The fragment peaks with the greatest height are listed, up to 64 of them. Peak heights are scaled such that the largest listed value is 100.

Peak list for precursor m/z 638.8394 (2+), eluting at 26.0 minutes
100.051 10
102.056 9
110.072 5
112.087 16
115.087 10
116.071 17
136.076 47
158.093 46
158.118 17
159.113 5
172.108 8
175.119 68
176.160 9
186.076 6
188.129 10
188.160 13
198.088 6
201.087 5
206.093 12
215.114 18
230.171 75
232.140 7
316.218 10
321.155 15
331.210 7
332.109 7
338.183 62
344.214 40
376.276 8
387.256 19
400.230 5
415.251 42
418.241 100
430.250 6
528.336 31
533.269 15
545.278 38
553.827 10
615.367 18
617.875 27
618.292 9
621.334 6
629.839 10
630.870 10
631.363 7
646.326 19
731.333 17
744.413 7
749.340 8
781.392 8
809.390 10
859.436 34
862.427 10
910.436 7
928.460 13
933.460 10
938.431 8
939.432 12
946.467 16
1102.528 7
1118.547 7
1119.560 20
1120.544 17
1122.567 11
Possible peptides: {"(tmt)-NALSEDSVGR": "99%"}
Mods: a TMT 6/10/11-plex tag on the N-terminus
Calculated monoisotopic mass: 1275.6622 Da
Error: +1.6 ppm
Share of listed intensity explained: 57%
Bond coverage: 9 of 9
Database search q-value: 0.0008
Observed mass: 1275.664 Da
Order taken from the database: none
Interpreted peaks:
175.119 → y_1
232.140 → y_2
331.210 → y_3
418.241 → y_4
533.269 → y_5
749.340 → y_7
862.427 → y_8
933.460 → y_9
344.214 → b_1
415.251 → b_2
528.336 → b_3
615.367 → b_4
744.413 → b_5
859.436 → b_6
946.467 → b_7
158.093 → y_1-NH3
215.114 → y_2-NH3
400.230 → y_4-H2O
731.333 → y_7-H2O
928.460 → b_7-H2O
316.218 → a_1
387.256 → a_2
629.839 → p-H2O 2+
332.109 → internal-SED
102.056 → imm. E
112.087 → imm. R-NH3
230.171 → whole tag

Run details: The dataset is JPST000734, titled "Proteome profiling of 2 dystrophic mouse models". Species sampled: Mus musculus. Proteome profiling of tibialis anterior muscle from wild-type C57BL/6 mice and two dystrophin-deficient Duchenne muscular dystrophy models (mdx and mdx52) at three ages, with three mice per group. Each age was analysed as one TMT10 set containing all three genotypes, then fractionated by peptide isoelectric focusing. Sample conditions: strain: C57BL/6 background; material: tibialis anterior muscle; health: mixed: healthy and Duchenne muscular dystrophy models; time: 16 weeks of age; multiplexed genotypes: wild type, mdx, mdx52 (3 mice each); fraction: IEF fraction 36. Digestion was done with trypsin. Run on Q Exactive, fragmented with HCD.